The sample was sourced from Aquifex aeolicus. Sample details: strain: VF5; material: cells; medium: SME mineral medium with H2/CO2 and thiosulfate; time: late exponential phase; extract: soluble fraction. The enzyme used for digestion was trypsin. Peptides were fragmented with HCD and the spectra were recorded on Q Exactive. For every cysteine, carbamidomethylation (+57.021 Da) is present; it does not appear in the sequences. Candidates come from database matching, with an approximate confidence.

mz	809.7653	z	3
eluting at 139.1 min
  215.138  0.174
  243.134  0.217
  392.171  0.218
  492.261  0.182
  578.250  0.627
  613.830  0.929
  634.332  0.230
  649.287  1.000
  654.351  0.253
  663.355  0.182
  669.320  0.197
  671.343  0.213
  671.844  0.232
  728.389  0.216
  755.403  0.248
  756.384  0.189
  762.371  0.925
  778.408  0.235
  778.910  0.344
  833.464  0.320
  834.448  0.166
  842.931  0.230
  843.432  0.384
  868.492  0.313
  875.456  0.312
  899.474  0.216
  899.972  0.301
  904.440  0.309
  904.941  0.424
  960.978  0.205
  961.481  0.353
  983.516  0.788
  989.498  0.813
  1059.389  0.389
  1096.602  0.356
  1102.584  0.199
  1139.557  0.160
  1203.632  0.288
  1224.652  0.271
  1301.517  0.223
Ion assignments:
m/z 392.171: y3
m/z 578.250: y4
m/z 649.287: y5
m/z 762.371: y6
m/z 875.456: y7
m/z 989.498: y8
m/z 1102.584: y9
m/z 1203.632: y10
m/z 755.403: b6
m/z 868.492: b7
m/z 983.516: b8
m/z 492.261: b8^2
m/z 1096.602: b9
m/z 1224.652: b10
m/z 663.355: b11^2
m/z 833.464: b14^2
m/z 654.351: b11-H2O^2
m/z 215.138: int. TL
m/z 243.134: int. EL
Call: LNREELLDLQTLNLLAWCGR [secure]
Elemental formula: C106H175N31O32S | Theoretical neutral mass: 2426.2740 Da | Matched intensity: 56% | Organism: Aquifex aeolicus | Stretches of unproven order: L1-L6, C18-R20